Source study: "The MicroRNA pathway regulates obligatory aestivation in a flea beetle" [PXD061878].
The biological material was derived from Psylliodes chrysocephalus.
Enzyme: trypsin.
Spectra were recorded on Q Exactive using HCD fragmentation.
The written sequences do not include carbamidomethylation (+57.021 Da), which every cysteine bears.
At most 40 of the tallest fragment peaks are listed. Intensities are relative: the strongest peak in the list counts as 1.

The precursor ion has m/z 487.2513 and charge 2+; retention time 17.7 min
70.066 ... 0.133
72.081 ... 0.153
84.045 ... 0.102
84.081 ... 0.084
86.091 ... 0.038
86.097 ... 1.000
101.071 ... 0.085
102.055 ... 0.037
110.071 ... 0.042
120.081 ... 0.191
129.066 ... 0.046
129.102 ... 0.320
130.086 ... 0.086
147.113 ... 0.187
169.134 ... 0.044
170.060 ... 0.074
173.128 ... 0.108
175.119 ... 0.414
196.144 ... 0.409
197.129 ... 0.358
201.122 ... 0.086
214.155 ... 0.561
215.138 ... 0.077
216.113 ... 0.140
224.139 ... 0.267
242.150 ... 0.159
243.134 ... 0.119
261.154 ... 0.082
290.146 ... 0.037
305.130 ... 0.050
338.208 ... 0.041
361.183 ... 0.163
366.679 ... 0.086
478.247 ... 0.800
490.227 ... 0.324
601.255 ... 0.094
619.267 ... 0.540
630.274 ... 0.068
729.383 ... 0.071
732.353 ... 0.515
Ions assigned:
84.045,immonium E-H2O
86.097,immonium L/I
101.071,a1
102.055,immonium E
175.119,y1
214.155,a2
215.138,int(IE-CO)
224.139,b2-H2O
242.150,b2
243.134,int(IE)
290.146,y2
338.208,b3-NH3
361.183,y3
366.679,y6^2
478.247,parent-H2O^2
490.227,y4
601.255,y5-H2O
619.267,y5
732.353,y6
Candidate sequences: {"QIIEEADR": "near certain, 99%"}
Modifications: none
Formula: C40H68N12O16
Error: +0.4 ppm
Protein match: T-complex protein 1 subunit beta (PSYICH_LOCUS1455, A0A9P0G3Q7)
Residues: 380-387
Protein's organism: Psylliodes chrysocephalus
Observed mass: 972.488 Da